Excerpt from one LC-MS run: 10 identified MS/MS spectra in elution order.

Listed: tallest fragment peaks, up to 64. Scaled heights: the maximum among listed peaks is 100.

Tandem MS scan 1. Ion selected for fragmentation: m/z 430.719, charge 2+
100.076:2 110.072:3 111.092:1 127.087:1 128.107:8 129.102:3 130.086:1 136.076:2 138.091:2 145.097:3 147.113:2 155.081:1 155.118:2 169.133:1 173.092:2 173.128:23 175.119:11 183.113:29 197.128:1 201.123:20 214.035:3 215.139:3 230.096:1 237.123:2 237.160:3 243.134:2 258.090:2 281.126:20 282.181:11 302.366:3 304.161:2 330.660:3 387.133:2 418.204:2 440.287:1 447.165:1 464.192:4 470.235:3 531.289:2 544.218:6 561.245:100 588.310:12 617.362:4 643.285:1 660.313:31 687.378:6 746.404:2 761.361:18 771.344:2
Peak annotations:
175.119 y1
304.161 y2
464.192 y3
561.245 y4
281.126 y4^2
660.313 y5
330.660 y5^2
761.361 y6
201.123 b2
447.165 y3-NH3
544.218 y4-NH3
643.285 y5-NH3
183.113 b2-H2O
282.181 b3-H2O
173.128 a2
169.133 int(VP-CO)
197.128 int(VP)
230.096 int(PC[Carbamidomethyl]-CO)
258.090 int(PC[Carbamidomethyl])
387.133 int(PC[Carbamidomethyl]E)
Hits:
* VTVPC[Carbamidomethyl]ER [confident, 99%]
Molecular formula: C35H61N11O12S | Calculated mass: 859.4222 Da | Share of listed intensity explained: 78% | Backbone bonds with an ion: 6 of 6

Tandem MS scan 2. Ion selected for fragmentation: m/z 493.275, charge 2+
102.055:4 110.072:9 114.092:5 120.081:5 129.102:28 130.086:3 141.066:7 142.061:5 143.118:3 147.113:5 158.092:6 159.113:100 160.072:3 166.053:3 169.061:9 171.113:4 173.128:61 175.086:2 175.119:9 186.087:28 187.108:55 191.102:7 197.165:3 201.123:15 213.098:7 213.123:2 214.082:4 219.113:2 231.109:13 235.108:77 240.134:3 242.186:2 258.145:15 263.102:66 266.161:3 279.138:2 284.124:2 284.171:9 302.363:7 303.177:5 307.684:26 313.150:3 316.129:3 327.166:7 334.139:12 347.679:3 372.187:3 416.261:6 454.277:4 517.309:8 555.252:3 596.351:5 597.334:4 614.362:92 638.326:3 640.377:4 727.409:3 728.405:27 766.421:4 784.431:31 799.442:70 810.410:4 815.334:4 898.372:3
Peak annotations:
175.119 y1
303.177 y2
416.261 y3
517.309 y4
614.362 y5
307.684 y5^2
728.405 y6
799.442 y7
187.108 b2
258.145 b3
372.187 b4
158.092 y1-NH3
596.351 y5-H2O
597.334 y5-NH3
240.134 b3-H2O
159.113 a2
143.118 int(VA-CO)
171.113 int(VA)
186.087 int(AN)
313.150 int(NPT)
Hits:
* SVANPTLQR [confident, 99%]
Molecular formula: C41H72N14O14 | Calculated mass: 984.5352 Da | Share of listed intensity explained: 51% | Backbone bonds with an ion: 7 of 8

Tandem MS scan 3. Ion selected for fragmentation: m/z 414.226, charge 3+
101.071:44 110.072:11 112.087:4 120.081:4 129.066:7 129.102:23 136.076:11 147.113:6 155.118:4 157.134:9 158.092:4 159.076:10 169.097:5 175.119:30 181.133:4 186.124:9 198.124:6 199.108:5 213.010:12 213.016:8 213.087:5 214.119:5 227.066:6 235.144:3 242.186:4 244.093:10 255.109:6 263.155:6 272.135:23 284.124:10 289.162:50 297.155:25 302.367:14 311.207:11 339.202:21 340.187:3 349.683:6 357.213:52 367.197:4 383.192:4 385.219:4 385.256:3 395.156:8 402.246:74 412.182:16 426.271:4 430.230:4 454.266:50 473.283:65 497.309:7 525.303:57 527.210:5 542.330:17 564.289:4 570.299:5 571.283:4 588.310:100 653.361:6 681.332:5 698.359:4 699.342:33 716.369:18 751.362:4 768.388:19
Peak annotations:
175.119 y1
289.162 y2
402.246 y3
473.283 y4
588.310 y5
716.369 y6
242.186 b2
357.213 b3
454.266 b4
525.303 b5
263.155 b5^2
653.361 b6
768.388 b7
158.092 y1-NH3
272.135 y2-NH3
385.219 y3-NH3
570.299 y5-H2O
571.283 y5-NH3
698.359 y6-H2O
699.342 y6-NH3
349.683 y6-H2O^2
339.202 b3-H2O
340.187 b3-NH3
751.362 b7-NH3
426.271 a4
497.309 a5
169.097 int(PA)
213.087 int(DP)
244.093 int(QD)
284.124 int(DPA)
297.155 int(PAQ)
412.182 int(DPAQ)
101.071 Imm-Q
112.087 Imm-R-NH3
Hits:
* KIDPAQDAINR [confident, 99%]
Molecular formula: C52H89N17O18 | Calculated mass: 1239.6571 Da | Share of listed intensity explained: 77% | Backbone bonds with an ion: 9 of 10

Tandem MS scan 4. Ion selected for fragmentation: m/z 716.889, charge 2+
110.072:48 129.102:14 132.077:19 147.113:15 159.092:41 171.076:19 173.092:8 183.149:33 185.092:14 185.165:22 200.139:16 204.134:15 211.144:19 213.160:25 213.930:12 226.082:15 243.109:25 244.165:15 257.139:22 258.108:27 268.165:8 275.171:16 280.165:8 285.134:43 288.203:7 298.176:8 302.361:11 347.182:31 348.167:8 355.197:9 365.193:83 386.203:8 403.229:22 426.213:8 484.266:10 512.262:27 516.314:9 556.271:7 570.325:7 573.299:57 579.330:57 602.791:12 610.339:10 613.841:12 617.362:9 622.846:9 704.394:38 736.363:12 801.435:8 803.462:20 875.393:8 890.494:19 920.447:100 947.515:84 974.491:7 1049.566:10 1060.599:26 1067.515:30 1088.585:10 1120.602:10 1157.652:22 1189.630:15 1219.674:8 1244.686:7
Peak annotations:
147.113 y1
204.134 y2
275.171 y3
403.229 y4
516.314 y5
617.362 y6
704.394 y7
803.462 y8
890.494 y9
947.515 y10
1060.599 y11
1157.652 y12
579.330 y12^2
1244.686 y13
622.846 y13^2
129.102 y1-H2O
386.203 y4-NH3
570.325 y12-H2O^2
613.841 y13-H2O^2
171.076 b2-H2O
258.108 b3-H2O
268.165 int(PLG)
280.165 int(SPL-H2O)
298.176 int(SPL)
355.197 int(SPLG)
Hits:
* STSPLGSVSTIQAGK [confident, 99%]
Molecular formula: C60H105N17O23 | Calculated mass: 1431.7569 Da | Share of listed intensity explained: 36% | Backbone bonds with an ion: 13 of 14

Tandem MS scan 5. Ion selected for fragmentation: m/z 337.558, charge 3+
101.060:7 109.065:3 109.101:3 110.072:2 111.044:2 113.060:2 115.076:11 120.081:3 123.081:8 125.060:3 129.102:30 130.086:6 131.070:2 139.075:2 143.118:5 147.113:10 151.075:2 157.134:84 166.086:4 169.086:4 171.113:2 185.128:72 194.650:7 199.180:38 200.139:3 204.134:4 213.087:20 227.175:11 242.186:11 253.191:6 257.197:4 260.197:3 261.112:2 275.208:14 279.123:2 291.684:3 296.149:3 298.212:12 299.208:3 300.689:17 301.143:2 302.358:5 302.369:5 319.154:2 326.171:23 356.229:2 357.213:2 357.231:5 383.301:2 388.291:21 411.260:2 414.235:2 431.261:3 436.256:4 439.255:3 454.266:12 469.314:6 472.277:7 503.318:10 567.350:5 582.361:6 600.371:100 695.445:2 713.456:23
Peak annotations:
147.113 y1
275.208 y2
388.291 y3
194.650 y3^2
503.318 y4
600.371 y5
300.689 y5^2
713.456 y6
357.231 y6^2
185.128 b2
298.212 b3
129.102 y1-H2O
130.086 y1-NH3
257.197 y2-H2O
582.361 y5-H2O
291.684 y5-H2O^2
695.445 y6-H2O
157.134 a2
199.180 int(LL-CO)
213.087 int(PD)
227.175 int(LL)
242.186 int(LK)
326.171 int(LPD)
357.213 int(DLK)
439.255 int(LLPD)
454.266 int(PDLK)
Hits:
* IALLPDLKK [confident, 99%]
Molecular formula: C48H87N11O12 | Calculated mass: 1009.6536 Da | Share of listed intensity explained: 80% | Backbone bonds with an ion: 7 of 8

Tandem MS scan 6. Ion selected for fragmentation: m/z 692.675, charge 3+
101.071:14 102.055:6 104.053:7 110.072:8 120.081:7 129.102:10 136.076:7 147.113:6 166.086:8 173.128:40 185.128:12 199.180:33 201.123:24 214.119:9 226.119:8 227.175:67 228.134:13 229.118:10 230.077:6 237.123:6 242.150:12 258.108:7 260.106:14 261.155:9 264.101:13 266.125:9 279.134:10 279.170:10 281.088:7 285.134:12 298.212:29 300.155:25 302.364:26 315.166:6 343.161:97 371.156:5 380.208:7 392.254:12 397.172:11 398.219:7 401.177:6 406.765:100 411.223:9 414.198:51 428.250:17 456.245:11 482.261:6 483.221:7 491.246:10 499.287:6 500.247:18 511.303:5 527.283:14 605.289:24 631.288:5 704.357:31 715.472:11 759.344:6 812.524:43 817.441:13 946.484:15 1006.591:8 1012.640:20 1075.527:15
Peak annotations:
147.113 y1
261.155 y2
491.246 y4
605.289 y5
704.357 y6
817.441 y7
946.484 y8
1075.527 y9
401.177 b4
500.247 b5
631.288 b6
759.344 b7
129.102 y1-H2O
237.123 y4-H2O^2
483.221 b5-NH3
101.071 Imm-Q
102.055 Imm-E
104.053 Imm-M
Hits:
* ASQNVMQLQEEIVNTENK as its M+1 isotope [confident, 99%]
Molecular formula: C85H143N25O33S | Calculated mass: 2074.0001 Da | Share of listed intensity explained: 19% | Backbone bonds with an ion: 12 of 17

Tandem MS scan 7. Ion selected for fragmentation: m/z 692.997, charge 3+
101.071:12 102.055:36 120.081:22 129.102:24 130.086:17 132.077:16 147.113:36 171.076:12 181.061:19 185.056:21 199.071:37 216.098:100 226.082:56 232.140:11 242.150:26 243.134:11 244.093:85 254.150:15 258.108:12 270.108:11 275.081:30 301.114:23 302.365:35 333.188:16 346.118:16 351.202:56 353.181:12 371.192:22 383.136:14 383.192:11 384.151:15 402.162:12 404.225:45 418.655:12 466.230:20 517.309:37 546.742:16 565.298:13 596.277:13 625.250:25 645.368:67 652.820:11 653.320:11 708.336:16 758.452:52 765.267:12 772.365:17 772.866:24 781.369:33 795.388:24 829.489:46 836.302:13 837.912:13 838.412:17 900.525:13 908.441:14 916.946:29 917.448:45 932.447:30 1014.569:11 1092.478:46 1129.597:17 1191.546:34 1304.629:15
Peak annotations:
147.113 y1
351.202 y3
466.230 y4
565.298 y5
795.388 y7
932.447 y8
1092.478 y9
546.742 y9^2
1191.546 y10
596.277 y10^2
1304.629 y11
652.820 y11^2
781.369 y13^2
837.912 y14^2
916.946 y16^2
244.093 b2
301.114 b3
402.162 b4
129.102 y1-H2O
130.086 y1-NH3
708.336 y12-NH3^2
772.365 y13-H2O^2
908.441 y16-NH3^2
226.082 b2-H2O
384.151 b4-H2O
216.098 a2
242.150 int(QL)
243.134 int(IE)
258.108 int(EQ)
353.181 int(IEQ-H2O)
371.192 int(IEQ)
101.071 Imm-Q
102.055 Imm-E
120.081 Imm-F
653.320 y11^2 isotope
772.866 y13-H2O^2 isotope
838.412 y14^2 isotope
917.448 y16^2 isotope
Hits:
* NEGTIEQLVC[Carbamidomethyl]HTEVDGFK as its M+1 isotope [confident, 99%]
Molecular formula: C88H138N24O32S | Calculated mass: 2074.9630 Da | Share of listed intensity explained: 62% | Backbone bonds with an ion: 13 of 17

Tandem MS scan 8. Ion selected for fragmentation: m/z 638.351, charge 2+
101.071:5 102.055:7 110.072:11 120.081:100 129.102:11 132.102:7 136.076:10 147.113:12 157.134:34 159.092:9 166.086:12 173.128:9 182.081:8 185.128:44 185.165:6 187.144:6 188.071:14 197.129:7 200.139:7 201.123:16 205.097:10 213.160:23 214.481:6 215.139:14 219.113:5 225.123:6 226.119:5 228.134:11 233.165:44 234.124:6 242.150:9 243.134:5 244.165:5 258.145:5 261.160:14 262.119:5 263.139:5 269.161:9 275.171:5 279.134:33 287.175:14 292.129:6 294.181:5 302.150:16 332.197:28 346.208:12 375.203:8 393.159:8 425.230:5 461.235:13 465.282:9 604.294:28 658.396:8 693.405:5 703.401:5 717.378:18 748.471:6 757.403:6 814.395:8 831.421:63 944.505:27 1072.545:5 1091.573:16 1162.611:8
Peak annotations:
147.113 y1
275.171 y2
346.208 y3
461.235 y4
604.294 y5
717.378 y6
831.421 y7
944.505 y8
1091.573 y9
1162.611 y10
185.128 b2
332.197 b3
129.102 y1-H2O
258.145 y2-NH3
814.395 y7-NH3
157.134 a2
200.139 int(IN-CO)
219.113 int(AF)
228.134 int(IN)
233.165 int(FI-CO)
261.160 int(FI)
375.203 int(FIN)
101.071 Imm-Q
120.081 Imm-F
Hits:
* LAFINIE[Methyl]DAQK [fairly confident, 90%]
Molecular formula: C58H94N14O18 | Calculated mass: 1274.6871 Da | Share of listed intensity explained: 59% | Backbone bonds with an ion: 10 of 10

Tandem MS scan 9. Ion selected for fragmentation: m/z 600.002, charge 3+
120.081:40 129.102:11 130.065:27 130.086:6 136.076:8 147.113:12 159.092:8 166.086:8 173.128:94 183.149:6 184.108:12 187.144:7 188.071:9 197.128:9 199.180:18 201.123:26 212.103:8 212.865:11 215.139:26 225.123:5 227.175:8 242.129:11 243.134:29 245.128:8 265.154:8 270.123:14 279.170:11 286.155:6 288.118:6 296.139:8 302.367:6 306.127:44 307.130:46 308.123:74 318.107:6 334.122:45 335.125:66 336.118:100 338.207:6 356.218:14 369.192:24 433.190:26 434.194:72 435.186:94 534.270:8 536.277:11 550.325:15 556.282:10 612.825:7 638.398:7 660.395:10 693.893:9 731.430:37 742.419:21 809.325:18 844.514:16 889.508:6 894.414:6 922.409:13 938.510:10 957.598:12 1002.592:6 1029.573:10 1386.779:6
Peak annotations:
147.113 y1
187.144 y3^2
638.398 y5
1029.573 y8
1386.779 y11
693.893 y11^2
742.419 y12^2
201.123 b2
129.102 y1-H2O
130.086 y1-NH3
173.128 a2
120.081 Imm-F
136.076 Imm-Y
Hits:
* SINPPFIYLDHQIIK [fairly confident, 85%]
Molecular formula: C86H132N20O22 | Calculated mass: 1796.9825 Da | Share of listed intensity explained: 19% | Backbone bonds with an ion: 7 of 14

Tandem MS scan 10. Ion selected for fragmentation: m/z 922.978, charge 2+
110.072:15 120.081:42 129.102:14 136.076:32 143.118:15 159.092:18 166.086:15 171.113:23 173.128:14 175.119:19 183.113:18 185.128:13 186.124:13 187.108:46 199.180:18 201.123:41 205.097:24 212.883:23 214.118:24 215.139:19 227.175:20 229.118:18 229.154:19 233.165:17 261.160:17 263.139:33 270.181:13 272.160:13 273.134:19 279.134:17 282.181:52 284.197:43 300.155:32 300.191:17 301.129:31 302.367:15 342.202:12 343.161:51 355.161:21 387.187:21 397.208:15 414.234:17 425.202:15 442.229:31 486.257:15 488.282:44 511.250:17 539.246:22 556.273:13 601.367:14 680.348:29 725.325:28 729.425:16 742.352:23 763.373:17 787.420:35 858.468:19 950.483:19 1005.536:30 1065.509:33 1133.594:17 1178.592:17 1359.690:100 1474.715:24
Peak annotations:
175.119 y1
488.282 y4
601.367 y5
729.425 y6
858.468 y7
1005.536 y8
1133.594 y9
1359.690 y11
680.348 y11^2
1474.715 y12
187.108 b2
300.191 b3
486.257 b5
414.234 y3-NH3
282.181 b3-H2O
272.160 int(SLA)
284.197 int(IGL)
300.155 int(LAD)
355.161 int(PEQ)
387.187 int(SLAD)
397.208 int(LADP)
120.081 Imm-F
Hits:
* VSLADPEQFEQIGLE[Methyl]R [fairly confident, 85%]
Molecular formula: C81H129N21O28 | Calculated mass: 1843.9316 Da | Share of listed intensity explained: 42% | Backbone bonds with an ion: 11 of 15

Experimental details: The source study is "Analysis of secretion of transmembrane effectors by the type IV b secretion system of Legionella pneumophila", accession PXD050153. Derived from Legionella pneumophila. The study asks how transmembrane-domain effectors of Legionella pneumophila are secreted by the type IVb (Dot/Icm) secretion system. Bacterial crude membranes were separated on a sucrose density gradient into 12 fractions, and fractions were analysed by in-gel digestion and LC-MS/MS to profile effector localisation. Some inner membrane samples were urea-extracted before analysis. Digestion was done with trypsin. Peptides were fragmented with HCD and the spectra were recorded on Q Exactive.